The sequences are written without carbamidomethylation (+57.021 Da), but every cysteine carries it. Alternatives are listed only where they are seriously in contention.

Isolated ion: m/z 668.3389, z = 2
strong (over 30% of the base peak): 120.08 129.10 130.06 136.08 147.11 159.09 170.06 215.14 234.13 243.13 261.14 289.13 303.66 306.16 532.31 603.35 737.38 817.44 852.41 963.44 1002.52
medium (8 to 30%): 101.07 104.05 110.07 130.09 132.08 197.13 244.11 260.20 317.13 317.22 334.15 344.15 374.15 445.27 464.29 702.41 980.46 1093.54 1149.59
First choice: WFGQDVASNAIK
Match confidence: almost certain
Calculated mass: 1334.6619 Da | Intensity explained: 48% | Cleavages seen: 9 of 11 | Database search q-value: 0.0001 | Species: Streptococcus mutans
Fragment matches:
- 101.07: Imm-Q
- 120.08: Imm-F
- 129.10: y1-H2O
- 130.09: y1-NH3
- 147.11: y1
- 159.09: Imm-W
- 260.20: y2
- 306.16: a2
- 334.15: b2
- 344.15: internal ASNA
- 445.27: y4
- 532.31: y5
- 603.35: y6
- 702.41: y7
- 817.44: y8
- 1002.52: y10
- 1149.59: y11

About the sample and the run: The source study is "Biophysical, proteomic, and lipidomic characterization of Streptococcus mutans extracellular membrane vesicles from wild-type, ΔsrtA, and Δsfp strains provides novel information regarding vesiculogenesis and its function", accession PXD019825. In terms of species, the sample is from Streptococcus mutans serotype C. Experimental condition: material: cytoplasmic membrane; medium: Terleckyj defined medium; genotype: wild type. Cleavage enzyme: trypsin. Instrument: Q Exactive HF.